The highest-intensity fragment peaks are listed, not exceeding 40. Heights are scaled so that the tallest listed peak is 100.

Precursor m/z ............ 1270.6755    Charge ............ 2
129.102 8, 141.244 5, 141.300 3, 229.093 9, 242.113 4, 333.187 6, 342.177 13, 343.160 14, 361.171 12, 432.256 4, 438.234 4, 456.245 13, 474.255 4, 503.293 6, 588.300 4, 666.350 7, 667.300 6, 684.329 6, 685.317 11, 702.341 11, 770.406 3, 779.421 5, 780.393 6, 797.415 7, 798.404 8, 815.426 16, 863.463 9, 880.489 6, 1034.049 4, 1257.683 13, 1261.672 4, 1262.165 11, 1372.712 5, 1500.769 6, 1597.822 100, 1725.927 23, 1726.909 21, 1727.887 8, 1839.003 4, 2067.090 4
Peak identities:
mz,ion
229.093,int. NN
242.113,b3-H2O
333.187,y3
342.177,int. INN
343.160,b4-H2O
361.171,b4
432.256,y4
456.245,b5-H2O
474.255,b5
503.293,y5
588.300,b6
666.350,y6
684.329,b7-H2O
685.317,b7-NH3
702.341,b7
797.415,b8-H2O
798.404,b8-NH3
815.426,b8
863.463,y16++
880.489,y8
1034.049,y19++
1257.683,y11
1261.672,precursor-H2O++
1262.165,precursor-NH3++
1372.712,y12
1500.769,y14
1597.822,y15
1725.927,y16
1839.003,y17
2067.090,y19
Top hit: STATINNIKPGADYTITLYAVTGR (prob. 0.99)
PTMs: none | Formula: C112H182N30O37 | Intensity explained: 83% | Bond coverage: 14 of 23 | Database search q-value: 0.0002 | Observed mass: 2539.336 Da | Stretches of unproven order: S1-T4, G11-A12, Y14-I16, T17-L18, T22-R24

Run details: Digest: trypsin. Fragmentation mode: HCD.